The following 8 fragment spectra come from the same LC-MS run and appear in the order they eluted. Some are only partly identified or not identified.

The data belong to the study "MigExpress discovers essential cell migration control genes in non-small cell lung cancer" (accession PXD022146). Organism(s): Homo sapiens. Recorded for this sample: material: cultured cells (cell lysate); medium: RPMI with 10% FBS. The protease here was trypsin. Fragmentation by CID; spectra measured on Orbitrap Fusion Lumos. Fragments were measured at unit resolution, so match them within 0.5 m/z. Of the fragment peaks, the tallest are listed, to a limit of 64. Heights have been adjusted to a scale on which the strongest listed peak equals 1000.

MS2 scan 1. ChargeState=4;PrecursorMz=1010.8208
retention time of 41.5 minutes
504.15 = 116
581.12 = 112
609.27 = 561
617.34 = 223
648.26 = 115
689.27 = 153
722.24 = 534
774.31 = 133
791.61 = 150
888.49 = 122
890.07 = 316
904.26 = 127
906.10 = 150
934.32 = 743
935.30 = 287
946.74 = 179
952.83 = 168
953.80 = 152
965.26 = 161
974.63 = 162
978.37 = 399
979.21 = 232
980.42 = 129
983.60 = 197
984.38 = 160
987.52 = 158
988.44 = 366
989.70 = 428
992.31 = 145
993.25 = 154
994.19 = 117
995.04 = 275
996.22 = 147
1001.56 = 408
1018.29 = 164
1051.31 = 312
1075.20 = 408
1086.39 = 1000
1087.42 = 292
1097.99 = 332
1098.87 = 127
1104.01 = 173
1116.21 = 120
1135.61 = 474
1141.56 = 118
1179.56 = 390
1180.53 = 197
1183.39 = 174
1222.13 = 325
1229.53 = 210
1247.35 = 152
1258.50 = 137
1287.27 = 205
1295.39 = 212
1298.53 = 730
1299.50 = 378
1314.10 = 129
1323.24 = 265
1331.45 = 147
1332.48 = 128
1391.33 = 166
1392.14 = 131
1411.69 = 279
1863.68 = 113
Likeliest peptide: [TMT6plex]-GYVVGQALQLHADVENQSGK[TMT6plex]DTSPVVASLLQK[TMT6plex] picked at isotope +1 [75%] or [TMT6plex]-GYVVGQALQLHADVEN[Deamidated]QSGK[TMT6plex]DTSPVVASLLQK[TMT6plex] [15%]
The 1 Da shift has two readings: isotope or deamidation.
Ion assignments for the leading candidate: y2 at 504.15, y3 at 617.34, b4 at 648.26, b13^2 at 791.61, y6 at 888.49, y7 at 987.52, b26^3 at 1051.31, b27^3 at 1075.20, y8 at 1086.39, y8 13C at 1087.42, b28^3 at 1104.01, b30^3 at 1179.56, b31^3 at 1222.13, y19^2 at 1229.53, y20^2 at 1287.27, y22^2 at 1391.33

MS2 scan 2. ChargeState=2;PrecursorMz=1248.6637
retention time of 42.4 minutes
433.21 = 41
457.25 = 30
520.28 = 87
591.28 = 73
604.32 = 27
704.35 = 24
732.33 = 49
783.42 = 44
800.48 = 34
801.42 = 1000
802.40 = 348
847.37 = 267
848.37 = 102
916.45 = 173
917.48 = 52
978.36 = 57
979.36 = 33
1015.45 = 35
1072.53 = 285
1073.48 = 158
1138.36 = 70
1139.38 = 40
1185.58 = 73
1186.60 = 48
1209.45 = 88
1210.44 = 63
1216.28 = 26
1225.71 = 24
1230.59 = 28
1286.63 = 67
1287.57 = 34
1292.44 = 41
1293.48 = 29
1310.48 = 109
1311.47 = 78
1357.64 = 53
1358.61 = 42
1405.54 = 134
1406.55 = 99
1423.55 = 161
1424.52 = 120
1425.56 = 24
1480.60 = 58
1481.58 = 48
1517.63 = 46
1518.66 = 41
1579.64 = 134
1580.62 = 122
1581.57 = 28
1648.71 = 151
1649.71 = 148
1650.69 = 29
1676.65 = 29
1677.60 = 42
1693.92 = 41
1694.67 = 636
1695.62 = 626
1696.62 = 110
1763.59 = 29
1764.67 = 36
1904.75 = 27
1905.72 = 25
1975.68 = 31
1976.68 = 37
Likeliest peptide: [TMT6plex]-VQFQDMC[Carbamidomethyl]ATIGVDPLASGK[TMT6plex] picked at isotope +1 [99%]
Chemical formula: C103[13C]8H181N25[15N]2O33S2
Matched intensity: 91%
Backbone bonds with an ion: 15 of 18
Ion assignments: y2 at 433.21, b2 at 457.25, y3 at 520.28, y4 at 591.28, b3 at 604.32, b4 at 732.33, y6-18 at 783.42, y6 at 801.42, y6 13C at 802.40, b5 at 847.37, b5 13C at 848.37, y7 at 916.45, y7 13C at 917.48, b6 at 978.36, b6 13C at 979.36, y8 at 1015.45, y9 at 1072.53, y9 13C at 1073.48, b7 at 1138.36, b7 13C at 1139.38, y10 at 1185.58, y10 13C at 1186.60, b8 at 1209.45, b8 13C at 1210.44, y11 at 1286.63, y11 13C at 1287.57, b9-18 at 1292.44, b9 at 1310.48, b9 13C at 1311.47, y12 at 1357.64, y12 13C at 1358.61, b10-18 at 1405.54, b10 at 1423.55, b10 13C at 1424.52, b11 at 1480.60, b11 13C at 1481.58, y13 at 1517.63, y13 13C at 1518.66, b12 at 1579.64, b12 13C at 1580.62, y14 at 1648.71, y14 13C at 1649.71, b13-18 at 1676.65, b13-17 at 1677.60, b13 at 1694.67, b13 13C at 1695.62, b15 at 1904.75, b15 13C at 1905.72

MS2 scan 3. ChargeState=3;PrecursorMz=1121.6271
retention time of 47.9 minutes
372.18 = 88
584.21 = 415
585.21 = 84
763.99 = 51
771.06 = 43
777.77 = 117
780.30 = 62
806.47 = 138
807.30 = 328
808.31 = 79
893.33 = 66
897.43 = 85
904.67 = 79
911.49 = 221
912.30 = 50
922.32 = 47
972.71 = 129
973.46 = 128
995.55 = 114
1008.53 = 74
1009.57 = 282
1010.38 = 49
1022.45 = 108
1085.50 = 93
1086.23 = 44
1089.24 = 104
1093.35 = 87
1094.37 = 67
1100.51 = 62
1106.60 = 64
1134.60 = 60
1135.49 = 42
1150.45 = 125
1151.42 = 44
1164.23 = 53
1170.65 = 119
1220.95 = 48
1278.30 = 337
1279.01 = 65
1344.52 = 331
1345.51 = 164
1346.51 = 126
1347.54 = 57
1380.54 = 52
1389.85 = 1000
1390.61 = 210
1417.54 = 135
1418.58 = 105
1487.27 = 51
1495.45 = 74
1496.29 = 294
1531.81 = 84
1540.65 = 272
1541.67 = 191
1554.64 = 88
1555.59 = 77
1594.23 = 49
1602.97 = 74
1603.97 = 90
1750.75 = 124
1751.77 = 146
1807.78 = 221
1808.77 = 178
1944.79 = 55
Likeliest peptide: [TMT6plex]-AAPDPVLEAGPVAHGPLPVPLVLDNGSFQVR picked at isotope +1 [99%]
Chemical formula: C151[13C]4H246N39[15N]O43
Matched intensity: 82%
Backbone bonds with an ion: 19 of 30
Ion assignments: b2 at 372.18, b4 at 584.21, b4 13C at 585.21, y14^2 at 771.06, b14^2 at 777.77, b6 at 780.30, b15^2 at 806.47, y7 at 807.30, y7 13C at 808.31, b7 at 893.33, y17^2 at 904.67, b17^2 at 911.49, y8 at 922.32, y18^2 at 972.71, y19^2 at 1008.53, b19^2 at 1009.57, b8 at 1022.45, b9 at 1093.35, b9 13C at 1094.37, y21^2 at 1106.60, y10 at 1134.60, y10 13C at 1135.49, b10 at 1150.45, b10 13C at 1151.42, b22^2 at 1164.23, y23^2 at 1170.65, b23^2 at 1220.95, b24^2 at 1278.30, y12 at 1344.52, y12 13C at 1345.51, y27-18^2 at 1380.54, y27^2 at 1389.85, b13 at 1417.54, b13 13C at 1418.58, y29^2 at 1496.29, y30^2 at 1531.81, y14 at 1540.65, y14 13C at 1541.67, b14 at 1554.64, b14 13C at 1555.59, b30^2 at 1594.23, y16 at 1750.75, y16 13C at 1751.77, y17 at 1807.78, y17 13C at 1808.77, y18 at 1944.79

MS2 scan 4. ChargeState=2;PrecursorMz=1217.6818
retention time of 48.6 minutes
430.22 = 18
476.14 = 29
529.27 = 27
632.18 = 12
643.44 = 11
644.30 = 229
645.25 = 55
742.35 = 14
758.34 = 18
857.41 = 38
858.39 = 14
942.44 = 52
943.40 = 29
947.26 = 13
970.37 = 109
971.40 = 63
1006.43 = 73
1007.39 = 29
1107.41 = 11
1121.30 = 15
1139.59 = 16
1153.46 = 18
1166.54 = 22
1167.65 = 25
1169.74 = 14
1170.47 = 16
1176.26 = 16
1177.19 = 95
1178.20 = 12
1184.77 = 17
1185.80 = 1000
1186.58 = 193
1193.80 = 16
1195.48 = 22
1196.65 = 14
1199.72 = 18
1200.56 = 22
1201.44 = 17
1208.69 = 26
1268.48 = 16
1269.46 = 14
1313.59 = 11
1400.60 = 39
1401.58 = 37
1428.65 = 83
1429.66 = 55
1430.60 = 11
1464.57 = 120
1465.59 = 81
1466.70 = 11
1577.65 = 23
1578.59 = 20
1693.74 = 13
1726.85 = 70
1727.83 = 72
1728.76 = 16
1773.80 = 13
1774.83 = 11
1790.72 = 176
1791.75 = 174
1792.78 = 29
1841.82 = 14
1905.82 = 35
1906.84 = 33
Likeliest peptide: [TMT6plex]-ISVN[Deamidated]NVLPVFDNLM[Oxidation]QQK[TMT6plex] [70%] or [TMT6plex]-ISVNN[Deamidated]VLPVFDNLM[Oxidation]QQK[TMT6plex] [25%]
Localization is not certain.
Ion assignments for the leading candidate: b3 at 529.27, b4 at 644.30, b4 13C at 645.25, b6 at 857.41, b6 13C at 858.39, a7 at 942.44, b7 at 970.37, b7 13C at 971.40, y6 at 1006.43, y6 13C at 1007.39, b9 at 1166.54, precursor-18^2 at 1208.69, a11 at 1400.60, b11 at 1428.65, b11 13C at 1429.66, y10 at 1464.57, y10 13C at 1465.59, y11 at 1577.65, y11 13C at 1578.59, y13 at 1790.72, y13 13C at 1791.75, y14 at 1905.82, y14 13C at 1906.84

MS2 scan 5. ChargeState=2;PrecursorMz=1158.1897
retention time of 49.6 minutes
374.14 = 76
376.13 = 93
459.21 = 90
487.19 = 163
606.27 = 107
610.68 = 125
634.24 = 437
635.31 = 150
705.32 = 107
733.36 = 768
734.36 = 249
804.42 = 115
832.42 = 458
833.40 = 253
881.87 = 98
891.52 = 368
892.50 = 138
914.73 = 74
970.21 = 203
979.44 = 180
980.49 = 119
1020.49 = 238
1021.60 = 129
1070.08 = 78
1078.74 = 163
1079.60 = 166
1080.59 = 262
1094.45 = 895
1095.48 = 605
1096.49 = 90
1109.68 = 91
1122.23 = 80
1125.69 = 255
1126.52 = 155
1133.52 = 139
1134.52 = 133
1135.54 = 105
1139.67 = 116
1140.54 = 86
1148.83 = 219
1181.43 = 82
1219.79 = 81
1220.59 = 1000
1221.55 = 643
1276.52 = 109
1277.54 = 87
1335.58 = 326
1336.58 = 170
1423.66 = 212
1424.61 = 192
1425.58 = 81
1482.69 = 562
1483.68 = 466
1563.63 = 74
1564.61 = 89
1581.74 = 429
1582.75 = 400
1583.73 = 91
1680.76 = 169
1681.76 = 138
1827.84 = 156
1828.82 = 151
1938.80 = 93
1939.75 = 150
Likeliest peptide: [TMT6plex]-GSIFVVFDSIESAK[TMT6plex]K[TMT6plex] picked at isotope +1 [99%]
Chemical formula: C99[13C]12H179N20[15N]3O29
Matched intensity: 82%
Backbone bonds with an ion: 13 of 14
Ion assignments: b2 at 374.14, y1 at 376.13, a3 at 459.21, b3 at 487.19, a4 at 606.27, y7^2 at 610.68, b4 at 634.24, b4 13C at 635.31, a5 at 705.32, y2 at 733.36, y2 13C at 734.36, y3 at 804.42, b6 at 832.42, b6 13C at 833.40, y4 at 891.52, y4 13C at 892.50, y12^2 at 914.73, b7 at 979.44, b7 13C at 980.49, y5 at 1020.49, y5 13C at 1021.60, b8 at 1094.45, b8 13C at 1095.48, y6 at 1133.52, precursor-18^2 at 1148.83, b9 at 1181.43, y7 at 1220.59, y7 13C at 1221.55, b10-18 at 1276.52, b10-18 13C at 1277.54, y8 at 1335.58, y8 13C at 1336.58, b11 at 1423.66, b11 13C at 1424.61, y9 at 1482.69, y9 13C at 1483.68, b13-18 at 1563.63, y10 at 1581.74, y10 13C at 1582.75, y11 at 1680.76, y11 13C at 1681.76, y12 at 1827.84, y12 13C at 1828.82, b14 at 1938.80

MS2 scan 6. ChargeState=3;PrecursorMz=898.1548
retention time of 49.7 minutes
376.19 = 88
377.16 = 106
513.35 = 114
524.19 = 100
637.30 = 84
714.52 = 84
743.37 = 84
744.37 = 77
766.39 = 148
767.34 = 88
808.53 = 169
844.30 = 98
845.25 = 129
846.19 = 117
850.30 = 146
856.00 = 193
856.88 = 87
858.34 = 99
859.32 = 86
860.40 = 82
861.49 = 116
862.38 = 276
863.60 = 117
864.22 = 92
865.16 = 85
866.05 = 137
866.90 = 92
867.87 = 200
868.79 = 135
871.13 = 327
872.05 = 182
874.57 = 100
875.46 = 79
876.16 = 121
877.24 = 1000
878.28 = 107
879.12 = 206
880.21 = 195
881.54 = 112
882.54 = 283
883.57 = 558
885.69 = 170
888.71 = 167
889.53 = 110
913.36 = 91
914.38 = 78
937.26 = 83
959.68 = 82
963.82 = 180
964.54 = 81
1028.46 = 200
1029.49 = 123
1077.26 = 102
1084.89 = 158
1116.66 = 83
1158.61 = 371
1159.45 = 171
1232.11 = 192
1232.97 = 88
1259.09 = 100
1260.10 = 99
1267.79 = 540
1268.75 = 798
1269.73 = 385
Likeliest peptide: [TMT6plex]-FFIEFYSTC[Carbamidomethyl]LEEYK[TMT6plex]K[TMT6plex] picked at isotope +1 [99%]
Chemical formula: C120[13C]12H194N21[15N]3O33S
Matched intensity: 16%
Backbone bonds with an ion: 9 of 14
Ion assignments: y1 at 376.19, b1 at 377.16, b2 at 524.19, b3 at 637.30, y7^2 at 714.52, b4 at 766.39, b4 13C at 767.34, y9^2 at 808.53, b5 at 913.36, y11^2 at 963.82, y13^2 at 1084.89, y6 at 1267.79

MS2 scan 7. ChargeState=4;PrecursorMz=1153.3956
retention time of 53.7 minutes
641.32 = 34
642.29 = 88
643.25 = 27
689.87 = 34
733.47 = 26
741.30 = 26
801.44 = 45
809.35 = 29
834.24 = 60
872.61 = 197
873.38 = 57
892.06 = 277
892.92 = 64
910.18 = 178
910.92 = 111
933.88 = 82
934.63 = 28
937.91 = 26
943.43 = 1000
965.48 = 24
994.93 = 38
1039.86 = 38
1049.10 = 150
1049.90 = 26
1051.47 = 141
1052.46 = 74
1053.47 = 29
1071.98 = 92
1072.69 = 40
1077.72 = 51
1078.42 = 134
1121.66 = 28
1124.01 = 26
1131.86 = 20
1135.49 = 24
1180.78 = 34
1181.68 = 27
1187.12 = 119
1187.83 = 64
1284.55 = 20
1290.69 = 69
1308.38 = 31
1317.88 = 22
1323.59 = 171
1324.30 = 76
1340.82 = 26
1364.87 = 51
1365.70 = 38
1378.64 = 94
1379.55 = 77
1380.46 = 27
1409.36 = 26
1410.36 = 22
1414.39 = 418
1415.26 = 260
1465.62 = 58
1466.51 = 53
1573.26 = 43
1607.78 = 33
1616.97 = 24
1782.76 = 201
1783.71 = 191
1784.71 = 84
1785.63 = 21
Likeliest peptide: [TMT6plex]-GLQLPAPLLDSMVEVHNK[TMT6plex]VDLVPGYSPTEPNVVPVSALR picked at isotope +1 [85%] or other [15%]
Chemical formula: C203[13C]8H344N50[15N]2O60S
Matched intensity: 68%
Backbone bonds with an ion: 11 of 38
Ion assignments: b4 at 641.32, y6 at 642.29, y6 13C at 643.25, y13^2 at 689.87, y7 at 741.30, b6 at 809.35, b20^3 at 872.61, y17^2 at 892.06, b21^3 at 910.18, y24-18^3 at 933.88, b22^3 at 943.43, b16^2 at 965.48, y27^3 or b25^3 at 1049.10, y10 at 1051.47, y10 13C at 1052.46, b26-18^3 at 1071.98, b29^3 at 1187.12, b20^2 at 1308.38, b33^3 or y35^3 at 1323.59, y23^2 at 1340.82, b21^2 at 1364.87, y13 at 1378.64, y13 13C at 1379.55, y24^2 at 1409.36, b22^2 at 1414.39, y17 at 1782.76, y17 13C at 1783.71

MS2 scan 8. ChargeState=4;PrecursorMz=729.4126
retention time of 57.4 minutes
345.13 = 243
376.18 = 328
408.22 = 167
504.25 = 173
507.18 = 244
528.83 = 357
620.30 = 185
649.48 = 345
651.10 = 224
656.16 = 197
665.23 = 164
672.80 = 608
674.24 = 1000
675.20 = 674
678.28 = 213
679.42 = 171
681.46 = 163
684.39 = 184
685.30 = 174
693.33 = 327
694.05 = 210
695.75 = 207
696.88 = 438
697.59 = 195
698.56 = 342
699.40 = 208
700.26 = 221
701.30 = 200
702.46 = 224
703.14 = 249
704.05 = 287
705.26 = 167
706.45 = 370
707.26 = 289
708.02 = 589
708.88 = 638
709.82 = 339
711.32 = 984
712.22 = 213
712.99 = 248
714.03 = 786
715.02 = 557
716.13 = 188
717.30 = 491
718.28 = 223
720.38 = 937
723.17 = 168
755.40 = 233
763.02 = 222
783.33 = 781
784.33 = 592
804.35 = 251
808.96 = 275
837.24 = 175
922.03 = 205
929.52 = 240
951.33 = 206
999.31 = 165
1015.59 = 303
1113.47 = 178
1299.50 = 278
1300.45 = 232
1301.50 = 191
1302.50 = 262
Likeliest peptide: [TMT6plex]-VDAYHLQLQNLLYEVMHLQK[TMT6plex] picked at isotope +1 [55%] or other [45%]
Ion assignments: y1 at 376.18, b5^2 at 408.22, y2 at 504.25, b7^2 at 528.83, y13^3 at 620.30, b9^2 at 649.48, b4 at 678.28, b10-18^2 at 697.59, b10^2 at 706.45, b11^2 at 763.02, b18^3 at 804.35, y11^2 at 808.96, y13^2 at 929.52, y7 at 1113.47